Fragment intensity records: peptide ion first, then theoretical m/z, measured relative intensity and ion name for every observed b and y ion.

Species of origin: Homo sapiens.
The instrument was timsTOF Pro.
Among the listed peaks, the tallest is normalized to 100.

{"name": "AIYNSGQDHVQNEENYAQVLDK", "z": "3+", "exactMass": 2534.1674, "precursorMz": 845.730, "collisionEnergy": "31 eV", "mass_to_charge": [262.140, 348.192, 462.235, 474.292, 543.254, 549.267, 602.351, 607.283, 673.388, 728.826, 734.347, 836.451, 843.908, 849.374, 950.494, 965.451, 967.419, 993.961, 1037.477, 1094.499, 1176.030, 1213.560], "y": [80, 41, 58, 42, 46, 50, 74, 100, 75, 68, 6, 8, 82, 30, 25, 54, 42, 42, 32, 7, 15, 35], "ann": ["y2", "b3", "b4", "y4", "b10(2+)", "b5", "y5", "b11(2+)", "y6", "b13(2+)", "b7", "y7", "y14(2+)", "b8", "y8", "y16(2+)", "b17(2+)", "y17(2+)", "y18(2+)", "y19(2+)", "y20(2+)", "b11"]}

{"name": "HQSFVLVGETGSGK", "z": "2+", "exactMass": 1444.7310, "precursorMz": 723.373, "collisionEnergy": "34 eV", "mass_to_charge": [266.125, 291.166, 348.188, 353.157, 449.235, 500.225, 578.278, 599.294, 635.299, 712.378, 734.368, 811.446, 847.452, 868.468, 946.520, 997.510, 1093.589, 1180.621, 1308.679], "y": [100, 14, 66, 48, 46, 42, 32, 69, 47, 45, 21, 20, 28, 36, 58, 19, 33, 30, 22], "ann": ["b2", "y3", "y4", "b3", "y5", "b4", "y6", "b5", "y7", "b6", "y8", "b7", "y9", "b8", "y10", "b9", "y11", "y12", "y13"]}

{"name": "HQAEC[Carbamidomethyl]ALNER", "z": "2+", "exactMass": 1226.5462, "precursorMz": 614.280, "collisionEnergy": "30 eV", "mass_to_charge": [266.125, 337.162, 466.204, 531.289, 602.326, 697.272, 762.356, 891.399, 962.436, 1090.495], "y": [55, 71, 72, 61, 36, 64, 48, 100, 31, 44], "ann": ["b2", "b3", "b4", "y4", "y5", "b6", "y6", "y7", "y8", "y9"]}

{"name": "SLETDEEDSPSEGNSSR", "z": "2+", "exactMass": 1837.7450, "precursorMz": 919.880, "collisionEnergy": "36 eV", "mass_to_charge": [431.214, 520.247, 675.283, 833.375, 920.407], "y": [100, 69, 75, 81, 93], "ann": ["b4", "y5", "b6", "y8", "y9"]}

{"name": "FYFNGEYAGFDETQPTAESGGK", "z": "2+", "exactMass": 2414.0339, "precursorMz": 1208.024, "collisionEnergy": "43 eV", "mass_to_charge": [261.156, 311.139, 348.188, 477.230, 548.267, 572.250, 629.272, 649.315, 746.368, 758.314, 975.474, 992.415, 1104.517], "y": [31, 50, 100, 93, 63, 35, 30, 72, 67, 60, 44, 55, 54], "ann": ["y3", "b2", "y4", "y5", "y6", "b4", "b5", "y7", "y8", "b6", "y10", "b8", "y11"]}

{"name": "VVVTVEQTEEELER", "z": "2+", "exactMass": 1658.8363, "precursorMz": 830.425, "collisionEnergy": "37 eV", "mass_to_charge": [199.144, 298.213, 304.162, 399.260, 417.246, 498.329, 546.288, 627.371, 675.331, 755.430, 804.373, 856.477, 905.421, 985.520, 1033.480, 1162.522, 1261.591, 1362.638, 1461.707], "y": [100, 7, 65, 34, 29, 74, 37, 25, 33, 11, 70, 11, 31, 34, 22, 51, 9, 31, 21], "ann": ["b2", "b3", "y2", "b4", "y3", "b5", "y4", "b6", "y5", "b7", "y6", "b8", "y7", "b9", "y8", "y9", "y10", "y11", "y12"]}

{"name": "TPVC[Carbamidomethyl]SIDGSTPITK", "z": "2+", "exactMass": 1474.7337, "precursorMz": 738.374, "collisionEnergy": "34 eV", "mass_to_charge": [458.207, 559.345, 703.398, 818.425, 931.509, 1018.542, 1178.572], "y": [95, 77, 66, 10, 58, 100, 52], "ann": ["b4", "y5", "y7", "y8", "y9", "y10", "y11"]}

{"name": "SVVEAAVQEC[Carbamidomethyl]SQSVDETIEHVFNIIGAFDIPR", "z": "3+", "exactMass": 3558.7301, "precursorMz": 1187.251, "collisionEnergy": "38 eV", "mass_to_charge": [385.256, 415.219, 486.256, 557.293, 647.351, 656.361, 718.388, 749.912, 775.410, 784.420, 1043.534, 1136.584, 1393.171, 1452.695], "y": [98, 78, 68, 82, 50, 56, 30, 79, 39, 43, 100, 88, 49, 52], "ann": ["y3", "b4", "b5", "b6", "y5", "b7", "y6", "y13(2+)", "y7", "b8", "y18(2+)", "y20(2+)", "b25(2+)", "y25(2+)"]}

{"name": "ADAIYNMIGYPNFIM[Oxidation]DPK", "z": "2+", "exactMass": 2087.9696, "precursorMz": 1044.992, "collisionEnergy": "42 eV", "mass_to_charge": [359.193, 766.380, 779.339, 892.423, 949.445, 977.476, 1112.508, 1197.561, 1310.645], "y": [35, 17, 70, 100, 48, 28, 24, 30, 56], "ann": ["y3", "y6", "b7", "b8", "b9", "y8", "b10", "y10", "y11"]}

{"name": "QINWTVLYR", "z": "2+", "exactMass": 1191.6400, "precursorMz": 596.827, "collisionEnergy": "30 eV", "mass_to_charge": [242.150, 338.182, 356.193, 451.266, 550.335, 643.320, 651.382, 837.462, 951.505, 1064.589], "y": [19, 34, 16, 36, 83, 18, 95, 51, 100, 12], "ann": ["b2", "y2", "b3", "y3", "y4", "b5", "y5", "y6", "y7", "y8"]}

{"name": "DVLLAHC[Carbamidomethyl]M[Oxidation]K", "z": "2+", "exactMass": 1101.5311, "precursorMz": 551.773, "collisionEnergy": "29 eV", "mass_to_charge": [215.103, 328.187, 775.359, 888.443, 956.433], "y": [76, 71, 88, 100, 48], "ann": ["b2", "b3", "y6", "y7", "b8"]}

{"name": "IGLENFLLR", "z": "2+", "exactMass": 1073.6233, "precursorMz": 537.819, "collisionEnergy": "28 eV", "mass_to_charge": [284.197, 288.203, 401.287, 413.239, 527.282, 548.355, 662.398, 791.441, 904.525, 961.547], "y": [32, 48, 44, 53, 38, 17, 54, 100, 38, 14], "ann": ["b3", "y2", "y3", "b4", "b5", "y4", "y5", "y6", "y7", "y8"]}

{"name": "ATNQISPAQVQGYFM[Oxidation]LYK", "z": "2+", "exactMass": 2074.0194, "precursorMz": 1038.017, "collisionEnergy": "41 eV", "mass_to_charge": [415.194, 528.278, 570.296, 615.310, 712.362, 783.400, 937.449, 1010.527, 1138.585, 1460.724], "y": [43, 100, 64, 58, 55, 28, 29, 36, 33, 25], "ann": ["b4", "b5", "y4", "b6", "b7", "b8", "y7", "b10", "b11", "y12"]}